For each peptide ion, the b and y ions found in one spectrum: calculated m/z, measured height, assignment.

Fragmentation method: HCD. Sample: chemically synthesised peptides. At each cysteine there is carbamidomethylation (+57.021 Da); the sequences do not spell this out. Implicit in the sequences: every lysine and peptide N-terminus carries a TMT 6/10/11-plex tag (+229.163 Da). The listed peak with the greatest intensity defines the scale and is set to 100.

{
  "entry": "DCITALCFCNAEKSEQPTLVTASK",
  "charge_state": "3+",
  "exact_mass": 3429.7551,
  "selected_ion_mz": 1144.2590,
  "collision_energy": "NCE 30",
  "peakList": {"345.1971": [60, "b1"],"376.2757": [60, "y1"],"463.3078": [70, "y2"],"505.2278": [40, "b2"],"534.3448": [50, "y3"],"618.3119": [50, "b3"],"635.3926": [100, "y4"],"719.3596": [40, "b4"],"734.4610": [40, "y5"],"790.3967": [50, "b5"],"847.5450": [20, "y6"],"874.0219": [30, "y12^2"],"903.4807": [50, "b6"],"1021.4991": [20, "b13^2"],"1045.6455": [100, "y8"],"1063.5114": [10, "b7"],"1173.7041": [20, "y9"],"1193.5657": [20, "b16^2"],"1389.7787": [20, "y11"]}
}

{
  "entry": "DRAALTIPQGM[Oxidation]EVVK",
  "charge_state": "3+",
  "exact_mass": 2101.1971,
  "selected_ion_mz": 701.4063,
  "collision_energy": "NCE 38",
  "peakList": {"251.1528": [6, "b2^2"],"286.6713": [2, "b3^2"],"322.1899": [9, "b4^2"],"345.1971": [25, "b1"],"376.2757": [100, "y1"],"378.7319": [15, "b5^2"],"429.2558": [47, "b6^2"],"475.3441": [83, "y2"],"485.7978": [20, "b7^2"],"501.2982": [8, "b2"],"534.3242": [13, "b8^2"],"566.8153": [3, "y8^2"],"572.3354": [4, "b3"],"574.4125": [33, "y3"],"598.3535": [16, "b9^2"],"626.8642": [12, "b10^2"],"643.3725": [9, "b4"],"700.3819": [3, "b11^2"],"703.4551": [25, "y4"],"756.4565": [11, "b5"],"850.4905": [2, "y5"],"857.5042": [36, "b6"],"907.5120": [3, "y6"],"970.5883": [18, "b7"],"1245.7074": [2, "y9"]}
}

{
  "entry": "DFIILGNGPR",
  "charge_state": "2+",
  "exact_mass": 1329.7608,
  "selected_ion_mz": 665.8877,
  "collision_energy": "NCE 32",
  "peakList": {"175.1190": [21, "y1"],"272.1717": [12, "y2"],"329.1932": [15, "y3"],"345.1971": [100, "b1"],"443.2361": [5, "y4"],"492.2656": [55, "b2"],"500.2576": [33, "y5"],"605.3496": [89, "b3"],"613.3416": [39, "y6"],"718.4337": [95, "b4"],"726.4257": [60, "y7"],"831.5178": [61, "b5"],"839.5098": [39, "y8"],"888.5392": [25, "b6"],"986.5782": [87, "y9"],"1002.5822": [27, "b7"],"1059.6036": [24, "b8"],"1156.6564": [10, "b9"]}
}

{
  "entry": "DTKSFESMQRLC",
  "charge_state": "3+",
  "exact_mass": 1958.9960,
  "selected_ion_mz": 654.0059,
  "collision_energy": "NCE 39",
  "peakList": {"179.0485": [100, "y1"],"292.1326": [21, "y2"],"345.1971": [99, "b1"],"445.7710": [15, "b4^2"],"446.2448": [11, "b2"],"448.2337": [10, "y3"],"519.3052": [25, "b5^2"],"576.2922": [8, "y4"],"583.8265": [53, "b6^2"],"627.3425": [49, "b7^2"],"692.8628": [13, "b8^2"],"756.8921": [20, "b9^2"],"757.8865": [15, "y10^2"],"794.3647": [25, "y6"],"808.4103": [21, "y11^2"],"923.4073": [10, "y7"],"1070.4757": [7, "y8"]}
}

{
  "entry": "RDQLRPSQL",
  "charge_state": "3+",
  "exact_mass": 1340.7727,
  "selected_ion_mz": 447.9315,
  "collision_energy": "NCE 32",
  "peakList": {"132.1019": [38, "y1"],"193.6393": [11, "b1^2"],"251.1528": [100, "b2^2"],"260.1605": [4, "y2"],"315.1821": [14, "b3^2"],"371.7241": [12, "b4^2"],"386.2713": [1, "b1"],"421.2481": [4, "y7^2"],"444.2453": [10, "y4"],"449.7747": [19, "b5^2"],"498.3010": [4, "b6^2"],"501.2982": [10, "b2"],"541.8170": [44, "b7^2"],"600.3464": [5, "y5"],"605.8463": [15, "b8^2"],"713.4304": [5, "y6"],"742.4409": [2, "b4"],"841.4890": [18, "y7"],"956.5160": [2, "y8"]}
}

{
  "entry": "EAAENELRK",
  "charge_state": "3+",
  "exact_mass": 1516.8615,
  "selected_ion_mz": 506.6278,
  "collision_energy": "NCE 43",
  "peakList": {"266.6920": [5, "y2^2"],"323.2341": [75, "y3^2"],"359.2128": [44, "b1"],"376.2757": [100, "y1"],"387.7554": [5, "y4^2"],"430.2499": [59, "b2"],"444.7769": [30, "y5^2"],"501.2870": [90, "b3"],"532.3768": [3, "y2"],"544.8167": [8, "y7^2"],"571.8038": [13, "b8^2"],"580.3353": [33, "y8^2"],"630.3297": [60, "b4"],"744.3726": [40, "b5"],"873.4152": [33, "b6"],"986.4992": [8, "b7"],"1088.6261": [5, "y7"]}
}